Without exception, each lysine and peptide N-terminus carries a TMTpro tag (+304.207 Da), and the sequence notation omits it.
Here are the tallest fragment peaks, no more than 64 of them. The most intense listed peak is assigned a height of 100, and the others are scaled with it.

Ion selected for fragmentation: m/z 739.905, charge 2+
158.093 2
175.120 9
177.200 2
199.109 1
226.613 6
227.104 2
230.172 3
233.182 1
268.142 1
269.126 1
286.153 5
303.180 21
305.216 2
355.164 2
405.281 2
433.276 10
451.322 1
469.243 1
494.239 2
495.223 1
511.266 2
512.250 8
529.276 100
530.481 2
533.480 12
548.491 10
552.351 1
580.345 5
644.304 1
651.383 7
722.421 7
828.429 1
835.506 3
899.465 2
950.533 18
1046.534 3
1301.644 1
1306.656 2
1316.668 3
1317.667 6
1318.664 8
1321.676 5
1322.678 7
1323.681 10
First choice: QFAALDPEQR, probability 99%
PTMs: only the fixed ones
Chemical formula: C59[13C]7H104N16[15N]2O20
Matched intensity: 72%
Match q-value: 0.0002
Source protein: PHD finger protein 24 (Phf24, Q80TL4)
Position in protein: 251-260
Organism: Mus musculus
Neutral mass: 1477.795 Da
Order taken from the database: P7-E8
Annotation: 158.093 is y1-17; 175.120 is y1; 199.109 is internal PE-28; 227.104 is internal PE; 286.153 is y2-17; 303.180 is y2; 305.216 is whole tag; 355.164 is internal PEQ; 405.281 is a1; 433.276 is b1; 511.266 is y4-18; 512.250 is y4-17; 529.276 is y4; 552.351 is a2; 580.345 is b2; 644.304 is y5; 651.383 is b3; 722.421 is b4; 828.429 is y7; 835.506 is b5; 899.465 is y8; 950.533 is b6; 1046.534 is y9

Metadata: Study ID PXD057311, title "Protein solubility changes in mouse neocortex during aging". The sample is from Mus musculus. Sample details: run type: fraction series; material: neocortex; fraction: basic pH fraction 64. The sample was digested using trypsin. How were the spectra acquired? On Orbitrap Exploris 480, using HCD.